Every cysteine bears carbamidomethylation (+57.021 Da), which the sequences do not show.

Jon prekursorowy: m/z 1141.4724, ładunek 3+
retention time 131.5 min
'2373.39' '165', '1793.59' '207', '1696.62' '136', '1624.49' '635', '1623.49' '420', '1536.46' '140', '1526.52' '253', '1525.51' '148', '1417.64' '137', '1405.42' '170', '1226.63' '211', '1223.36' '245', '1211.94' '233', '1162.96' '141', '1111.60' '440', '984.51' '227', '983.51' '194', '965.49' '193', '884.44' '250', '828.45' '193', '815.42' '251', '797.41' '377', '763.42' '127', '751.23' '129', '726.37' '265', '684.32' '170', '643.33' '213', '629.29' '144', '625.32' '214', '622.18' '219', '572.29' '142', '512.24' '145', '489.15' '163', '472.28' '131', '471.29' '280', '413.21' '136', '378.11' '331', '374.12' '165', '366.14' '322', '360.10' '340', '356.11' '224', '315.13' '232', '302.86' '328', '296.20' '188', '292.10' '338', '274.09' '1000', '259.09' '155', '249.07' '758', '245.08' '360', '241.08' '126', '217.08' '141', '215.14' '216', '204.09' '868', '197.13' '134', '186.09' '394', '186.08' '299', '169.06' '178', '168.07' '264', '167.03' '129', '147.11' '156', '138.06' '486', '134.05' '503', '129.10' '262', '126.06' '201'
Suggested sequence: LTVEEATASVSEGGGLQGISMKDS(ph)DEEDEEDD
Posterior probability: 0.90
Not ruled out: none in contention
Modifications: phosphorylation on S24; Elemental formula: C133H213N34O67PS; Share of listed intensity explained: 44%; Cleavages seen: 13 of 31
Peak assignments: 134.05 (y_1), 197.13 (b_2-H2O), 215.14 (b_2), 249.07 (y_2), 296.20 (b_3-H2O), 356.11 (DEE-H2O internal), 360.10 (y_3-H2O), 374.12 (DEE internal), 378.11 (y_3), 489.15 (y_4-H2O), 572.29 (b_5), 622.18 (y_5), 625.32 (b_6-H2O), 643.33 (b_6), 726.37 (b_7-H2O), 751.23 (y_6), 797.41 (b_8-H2O), 815.42 (b_8), 884.44 (b_9-H2O), 983.51 (b_10-H2O), 984.51 (b_10-H2O M+1), 1405.42 (y_11), 1525.51 (y_13-H3PO4), 1526.52 (y_13-H3PO4 M+1), 1536.46 (y_12), 1623.49 (y_13), 1624.49 (y_13 M+1), 1793.59 (y_15)

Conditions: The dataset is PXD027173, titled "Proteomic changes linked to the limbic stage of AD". Species: Homo sapiens. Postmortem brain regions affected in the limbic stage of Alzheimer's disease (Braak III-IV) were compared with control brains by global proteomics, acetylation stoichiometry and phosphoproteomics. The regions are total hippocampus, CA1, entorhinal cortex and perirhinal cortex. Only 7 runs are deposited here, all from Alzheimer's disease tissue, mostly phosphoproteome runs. Experimental condition: material: brain tissue, entorhinal cortex; clinical group: Alzheimer's disease (Braak stage III-IV); extract: Fe(III)-IMAC phosphopeptide enrichment. Protease: trypsin. Fragment spectra were generated by HCD and measured on Q Exactive HF.